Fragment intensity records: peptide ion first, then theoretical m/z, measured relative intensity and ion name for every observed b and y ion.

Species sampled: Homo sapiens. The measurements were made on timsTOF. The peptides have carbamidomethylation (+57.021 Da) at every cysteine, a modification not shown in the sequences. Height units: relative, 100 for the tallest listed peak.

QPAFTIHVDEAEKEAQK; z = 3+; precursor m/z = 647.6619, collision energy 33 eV
475.251 16 y(4)
524.251 52 y(9)^2+
603.346 21 y(5)
642.315 100 y(11)^2+
698.857 21 y(12)^2+
732.389 10 y(6)
749.381 30 y(13)^2+
803.426 13 y(7)
822.915 8 y(14)^2+
858.434 22 y(15)^2+
1047.495 14 y(9)

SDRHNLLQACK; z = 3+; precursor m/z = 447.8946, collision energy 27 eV
305.638 54 b(5)^2+
307.143 73 y(2)
359.167 48 b(3)
362.180 100 b(6)^2+
378.181 25 y(3)
482.752 56 b(8)^2+
496.226 72 b(4)
506.239 34 y(4)
518.270 73 b(9)^2+
610.269 37 b(5)
619.323 54 y(5)
723.353 22 b(6)
732.407 55 y(6)
836.437 31 b(7)
964.496 24 b(8)

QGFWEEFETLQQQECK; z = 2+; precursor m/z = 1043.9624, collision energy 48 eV
307.143 69 y(2)
333.156 75 b(3)
436.186 66 y(3)
564.245 45 y(4)
648.278 87 b(5)
692.303 76 y(5)
777.320 45 b(6)
820.362 100 y(6)
924.389 44 b(7)
933.446 63 y(7)
1034.494 23 y(8)
1053.431 57 b(8)
1163.536 94 y(9)
1267.563 38 b(10)
1310.604 18 y(10)
1395.622 47 b(11)
1439.647 76 y(11)

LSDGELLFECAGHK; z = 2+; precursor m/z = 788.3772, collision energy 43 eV
201.123 32 b(2)
284.172 22 y(2)
316.150 22 b(3)
341.193 25 y(3)
373.172 14 b(4)
412.230 19 y(4)
502.214 44 b(5)
572.261 18 y(5)
615.298 31 b(6)
701.304 76 y(6)
728.383 36 b(7)
848.372 100 y(7)
961.456 79 y(8)
1074.540 44 y(9)
1164.524 25 b(10)
1203.583 12 y(10)
1260.604 10 y(11)
1375.631 9 y(12)

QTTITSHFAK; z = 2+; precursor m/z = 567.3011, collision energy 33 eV
230.114 23 b(2)
331.161 18 b(3)
365.218 45 y(3)
502.277 57 y(4)
589.309 47 y(5)
632.325 14 b(6)
690.357 100 y(6)
803.441 32 y(7)
904.489 37 y(8)
916.452 18 b(8)
1005.536 14 y(9)

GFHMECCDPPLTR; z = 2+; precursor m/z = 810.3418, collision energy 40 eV
342.156 90 b(3)
473.197 100 b(4)
583.356 43 y(5)
1037.327 42 b(8)
1147.487 25 y(9)
1278.528 25 y(10)

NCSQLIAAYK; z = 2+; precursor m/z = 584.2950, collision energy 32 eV
310.176 49 y(2)
381.213 72 y(3)
452.250 46 y(4)
565.334 71 y(5)
603.255 47 b(5)
678.419 85 y(6)
806.477 30 y(7)
893.509 86 y(8)
1053.540 100 y(9)

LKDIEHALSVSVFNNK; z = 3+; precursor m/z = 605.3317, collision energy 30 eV
261.156 73 y(2)
357.213 37 b(3)
368.703 80 b(6)^2+
375.199 21 y(3)
404.222 40 y(7)^2+
447.738 48 y(8)^2+
470.297 44 b(4)
504.280 78 y(9)^2+
522.267 35 y(4)
597.330 33 b(11)^2+
599.340 60 b(5)
608.328 49 y(11)^2+
621.336 25 y(5)
646.864 27 b(12)^2+
708.367 55 y(6)
729.391 46 y(13)^2+
736.399 34 b(6)
786.904 100 y(14)^2+
807.436 36 y(7)
850.952 96 y(15)^2+
894.468 13 y(8)
1007.552 49 y(9)
1078.589 32 y(10)
1106.620 12 b(10)
1215.648 15 y(11)

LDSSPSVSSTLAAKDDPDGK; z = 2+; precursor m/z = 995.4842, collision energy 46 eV
403.182 100 b(4)
416.214 69 y(4)
1029.521 52 y(10)
1130.569 67 y(11)
1216.606 49 b(13)

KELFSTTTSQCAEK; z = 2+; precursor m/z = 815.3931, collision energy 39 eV
371.229 12 b(3)
605.329 100 b(5)
706.377 96 b(6)
722.314 72 y(6)
807.425 49 b(7)
924.409 56 y(8)
1112.489 61 y(10)
1123.563 39 b(10)
1259.557 42 y(11)
1372.641 33 y(12)